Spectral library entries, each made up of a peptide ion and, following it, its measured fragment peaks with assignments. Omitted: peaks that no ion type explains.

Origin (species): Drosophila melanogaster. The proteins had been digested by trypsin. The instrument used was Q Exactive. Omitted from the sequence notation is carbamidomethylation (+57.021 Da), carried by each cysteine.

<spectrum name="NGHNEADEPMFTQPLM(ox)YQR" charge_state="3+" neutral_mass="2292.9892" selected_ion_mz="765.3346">
<mz_array>101.070 102.055 110.072 120.081 136.076 175.119 211.144 227.102 230.113 249.123 303.179 309.130 376.167 466.243 548.209 552.213 605.274 613.269 621.736 623.257 726.353 738.280 759.419 823.412 850.297 867.318 951.469 964.375 988.521 1052.505 1095.420 1135.586 1199.579</mz_array>
<intensity_array>6 2 7 38 2 8 2 5 2 3 2 6 2 4 3 2 2 4 2 3 3 10 52 100 3 45 4 22 9 6 15 3 3</intensity_array>
<assignment>"Q immonium" "E immonium" "H immonium" "F immonium" "Y immonium" "y1" "internal-PL" "internal-EP" "internal-TQ" "internal-FT" "y2" "b3" "internal-PMF" "y3" "b10^2+" "b5" "internal-PMFTQ" "y4" "b11^2+" "b6" "y5" "b7" "y6-64" "y6" "b8-17" "b8" "y7" "b9" "y8-64" "y8" "b10" "y9-64" "y9"</assignment>
</spectrum>
Reliability: firm

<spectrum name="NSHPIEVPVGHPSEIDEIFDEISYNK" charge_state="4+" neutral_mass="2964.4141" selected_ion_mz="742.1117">
<mz_array>102.054 110.071 120.081 129.102 130.087 136.076 147.113 261.156 321.129 339.140 342.203 392.142 511.253 624.338 753.372 777.381 797.398 854.921 868.397 910.916 919.451 975.966 1015.466 1167.574</mz_array>
<intensity_array>32 40 100 36 15 70 21 31 12 25 9 8 47 14 16 23 15 39 42 12 63 26 48 14</intensity_array>
<assignment>"E immonium" "H immonium" "F immonium" "y1-18" "y1-17" "Y immonium" "y1" "y2" "b3-18" "b3" "internal-IEV" "internal-FDE" "y4" "y5" "y6" "b7" "b15^2+" "b16^2+" "y7" "b17-17^2+" "b17^2+" "b18^2+" "y8" "b11"</assignment>
</spectrum>
Reliability: firm

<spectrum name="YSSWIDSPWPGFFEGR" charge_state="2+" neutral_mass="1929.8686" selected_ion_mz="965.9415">
<mz_array>120.081 136.076 159.092 175.120 223.108 232.141 233.092 246.124 251.103 274.119 320.124 338.134 343.140 361.150 361.188 415.199 496.219 502.232 506.200 508.249 524.213 712.335 752.328 792.360 809.393 995.459 1092.526 1179.561 1294.584 1407.675</mz_array>
<intensity_array>9 25 21 3 4 9 5 11 6 13 13 3 4 6 2 2 10 2 10 9 3 7 2 3 83 7 100 54 70 14</intensity_array>
<assignment>"F immonium" "Y immonium" "W immonium" "y1" "a2" "y2" "b2-18" "internal-SW-28" "b2" "internal-SW" "b3-18" "b3" "internal-SSW-18" "internal-SSW" "y3" "internal-WID" "a4" "internal-SWID" "b4-18" "y4" "b4" "y6" "b6" "y7-17" "y7" "y8" "y9" "y10" "y11" "y12"</assignment>
</spectrum>
Reliability: firm